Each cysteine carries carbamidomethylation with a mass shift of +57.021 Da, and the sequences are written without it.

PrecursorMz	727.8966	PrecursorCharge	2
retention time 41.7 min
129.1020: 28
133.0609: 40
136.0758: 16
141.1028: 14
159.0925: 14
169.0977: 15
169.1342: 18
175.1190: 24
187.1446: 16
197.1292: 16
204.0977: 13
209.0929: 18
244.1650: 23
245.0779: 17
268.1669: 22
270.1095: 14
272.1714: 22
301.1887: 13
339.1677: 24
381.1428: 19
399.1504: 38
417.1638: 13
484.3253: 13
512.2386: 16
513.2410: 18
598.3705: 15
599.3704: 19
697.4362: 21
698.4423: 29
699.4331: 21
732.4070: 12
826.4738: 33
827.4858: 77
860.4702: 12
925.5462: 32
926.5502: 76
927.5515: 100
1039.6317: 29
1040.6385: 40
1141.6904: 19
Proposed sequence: EDATLVEVNPLVR [0.99]
Modifications: none
Theoretical neutral mass: 1453.7777 Da
Precursor error: +0.7 ppm
Share of listed intensity explained: 22%
Residues the ladder does not order: E1-D2, A3-T4, P10-V12
Ion assignments: y1 at 175.1190; y4 at 484.3253; y5 at 598.3705; y6 at 697.4362; y7 at 826.4738; y8 at 925.5462; b2 at 245.0779; b4 at 417.1638; b4-H2O at 399.1504; b5-H2O at 512.2386

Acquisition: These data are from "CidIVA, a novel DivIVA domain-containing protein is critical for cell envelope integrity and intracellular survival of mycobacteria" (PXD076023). Conditions of this sample: organism: Mycobacterium smegmatis; material: cell lysate immunoprecipitate; treatment: anti-FLAG pull-down; time: 12 h growth. The proteins had been digested by trypsin. The mass spectrometer used was orbitrap, with HCD as the fragmentation method.